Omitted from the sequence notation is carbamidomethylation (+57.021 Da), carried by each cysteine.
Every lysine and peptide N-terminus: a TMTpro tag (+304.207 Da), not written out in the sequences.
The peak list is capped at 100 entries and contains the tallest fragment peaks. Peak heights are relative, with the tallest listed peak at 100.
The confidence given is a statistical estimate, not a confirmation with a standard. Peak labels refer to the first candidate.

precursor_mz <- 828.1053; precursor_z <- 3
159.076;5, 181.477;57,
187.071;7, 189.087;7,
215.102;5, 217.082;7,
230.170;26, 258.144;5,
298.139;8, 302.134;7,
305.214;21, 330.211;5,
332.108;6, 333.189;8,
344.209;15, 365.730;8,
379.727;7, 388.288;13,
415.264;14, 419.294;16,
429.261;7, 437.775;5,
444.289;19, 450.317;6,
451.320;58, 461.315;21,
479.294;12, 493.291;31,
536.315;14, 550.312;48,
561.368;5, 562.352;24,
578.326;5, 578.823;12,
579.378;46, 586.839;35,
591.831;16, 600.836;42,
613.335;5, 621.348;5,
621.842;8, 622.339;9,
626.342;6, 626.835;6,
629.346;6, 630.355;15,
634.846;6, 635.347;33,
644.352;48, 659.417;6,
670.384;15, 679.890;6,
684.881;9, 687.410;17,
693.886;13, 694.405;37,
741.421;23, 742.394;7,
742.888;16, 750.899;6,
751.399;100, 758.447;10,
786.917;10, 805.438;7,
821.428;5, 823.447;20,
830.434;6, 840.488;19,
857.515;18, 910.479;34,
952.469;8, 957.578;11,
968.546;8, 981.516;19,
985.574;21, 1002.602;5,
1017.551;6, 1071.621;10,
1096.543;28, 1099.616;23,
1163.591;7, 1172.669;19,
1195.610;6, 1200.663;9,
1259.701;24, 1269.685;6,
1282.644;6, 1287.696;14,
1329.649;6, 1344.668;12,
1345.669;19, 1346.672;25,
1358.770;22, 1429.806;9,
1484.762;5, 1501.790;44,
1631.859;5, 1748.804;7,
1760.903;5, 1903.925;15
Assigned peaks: y1+ +K (451.320); y2+ +Q (579.378); y3+ +D (694.405); y4+ +E (823.447); y5+ +S (910.479); y6+ +A (981.516); y7+ +D (1096.543); y8+ +V (1195.610); y9+ +S (1282.644); b1+ +R (461.315); b3+ +PE (687.410); b3++ (344.209); b4+ +A (758.447); b4++ (379.727); b5+ +V (857.515); b5++ (429.261); b6+ +Q (985.574); b6++ (493.291); b7+ +N (1099.616); b7++ (550.312); b8+ +T (1200.663); b8++ (600.836); b9+ +S (1287.696); b9++ (644.352); b10++ +V (693.886); b11+ +D (1501.790); b11++ (751.399); b12++ +A (786.917); b13++ +S (830.434); b15+ +ED (1903.925); b15++ (952.469); y2-H2O+ (561.368); y2-NH3+ (562.352); y4-H2O+ (805.438); b3-NH3+ (670.384); b4-NH3+ (741.421); b5-NH3+ (840.488); b6-NH3+ (968.546); b8-H2O++ (591.831); b9-H2O+ (1269.685); b9-H2O++ (635.347); b10-H2O++ (684.881); b11-NH3+ (1484.762); b11-H2O++ (742.394); b11-NH3++ (742.888); b13-H2O++ (821.428); a3+ (659.417); a6+ (957.578); a7+ (1071.621); a8+ (1172.669); a9+ (1259.701); int AS (159.076); int DA (187.071); int TS (189.087); int VD (215.102); int SE (217.082); int PEA (298.139); int SVD (302.134); int SED (332.108); tag ion (305.214)
Likeliest peptide: RPEAVQNTSVDASEDQK
ID confidence: 99%
Modified residues: only the fixed ones
Molecular formula: C91[13C]14H174N26[15N]4O38
Theoretical neutral mass: 2481.2956 Da
Mass error: -0.6 ppm
Explained intensity: 71%
Bonds covered: 15 of 16
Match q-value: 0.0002
Observed mass: 2481.294 Da
Residues whose order the peaks leave open: P2-E3

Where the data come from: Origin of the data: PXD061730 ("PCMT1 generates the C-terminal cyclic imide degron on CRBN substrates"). Organisms in this study: Homo sapiens and Mus musculus. Conditions of this sample: run type: fraction series; material: hippocampus; tmt channels: wild type and Crbn knockout mice (4 each); fraction: 10. The peptides result from digestion with trypsin. The spectra come from Orbitrap Eclipse, and fragmentation was by HCD.